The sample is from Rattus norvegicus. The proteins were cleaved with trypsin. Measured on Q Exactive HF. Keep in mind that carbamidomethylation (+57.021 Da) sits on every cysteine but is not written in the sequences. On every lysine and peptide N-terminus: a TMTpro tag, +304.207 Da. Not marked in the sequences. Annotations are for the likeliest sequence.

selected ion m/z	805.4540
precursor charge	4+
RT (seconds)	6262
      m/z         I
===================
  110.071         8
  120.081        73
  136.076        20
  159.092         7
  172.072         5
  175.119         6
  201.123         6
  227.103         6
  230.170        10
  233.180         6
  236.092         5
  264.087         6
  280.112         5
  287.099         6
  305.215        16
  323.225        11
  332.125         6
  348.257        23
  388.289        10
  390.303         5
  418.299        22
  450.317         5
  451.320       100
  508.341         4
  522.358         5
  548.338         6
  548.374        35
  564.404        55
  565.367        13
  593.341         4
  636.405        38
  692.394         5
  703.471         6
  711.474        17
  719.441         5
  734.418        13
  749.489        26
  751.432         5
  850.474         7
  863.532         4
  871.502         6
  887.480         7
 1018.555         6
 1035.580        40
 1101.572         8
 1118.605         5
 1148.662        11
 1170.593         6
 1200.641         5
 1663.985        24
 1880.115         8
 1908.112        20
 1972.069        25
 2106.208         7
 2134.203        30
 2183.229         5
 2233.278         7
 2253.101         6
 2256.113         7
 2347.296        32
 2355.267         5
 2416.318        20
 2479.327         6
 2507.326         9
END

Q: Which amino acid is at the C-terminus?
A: That is lysine (K).

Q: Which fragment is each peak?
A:
mz,ion
451.320,y1
120.081,imm F
564.404,y2
1035.580,b7
636.405,b3
2134.203,b16
749.489,b4
1972.069,y13
1663.985,b12
418.299,b1
1908.112,b14
711.474,y3
305.215,tag ion
565.367,b2
1148.662,b8
1880.115,a14
2233.278,b17
2106.208,a16
871.502,y4
287.099,int NGD
227.103,int PE
1018.555,b7-NH3
390.303,a1
172.072,int NG
863.532,b5

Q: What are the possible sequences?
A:
* IFAINGDLVFLRPFPEVDCFLK (99%)

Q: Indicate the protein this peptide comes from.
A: Phosphatidylinositol-3,4,5-trisphosphate-dependent Rac exchange factor 2 (Prex2, A0ABK0L6V7), residues 628 to 649 (shared; other genes: 1).

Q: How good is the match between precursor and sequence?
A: That is an error of +0.3 ppm, since the calculated m/z is 805.4538.